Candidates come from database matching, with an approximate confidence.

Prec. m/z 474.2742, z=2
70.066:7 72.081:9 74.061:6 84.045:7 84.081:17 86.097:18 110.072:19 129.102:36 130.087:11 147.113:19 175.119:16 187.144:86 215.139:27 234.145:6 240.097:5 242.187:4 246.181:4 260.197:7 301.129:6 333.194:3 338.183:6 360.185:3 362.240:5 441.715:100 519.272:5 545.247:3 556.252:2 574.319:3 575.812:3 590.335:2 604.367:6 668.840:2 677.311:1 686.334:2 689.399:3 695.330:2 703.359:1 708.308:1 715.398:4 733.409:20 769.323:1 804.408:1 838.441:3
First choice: TLEEIKSK
Match confidence: 99%
Modifications: none
Error: +0.4 ppm
Matched intensity: 55%
Source protein: Zinc finger CCCH domain-containing protein 11A (Zc3h11a, Q6NZF1)
Observed mass: 946.534 Da
Residues the ladder does not order: T1-L2, E4-I5
Peak assignments:
| m/z | ion |
|---|---|
| 74.061 | a1 |
| 84.045 | imm E-H2O |
| 84.081 | imm K-NH3 |
| 86.097 | imm L/I |
| 129.102 | y1-H2O |
| 130.087 | y1-NH3 |
| 147.113 | y1 |
| 187.144 | a2 |
| 215.139 | b2 |
| 234.145 | y2 |
| 242.187 | internal-IK |
| 362.240 | y3 |
| 604.367 | y5 |
| 715.398 | y6-H2O |
| 733.409 | y6 |

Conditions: The analysed material came from Mus musculus. Sample details: material: nuclear extract; extract: GFP-trap immunoprecipitate. Proteins were digested with trypsin. Measured on Q Exactive HF-X (HCD).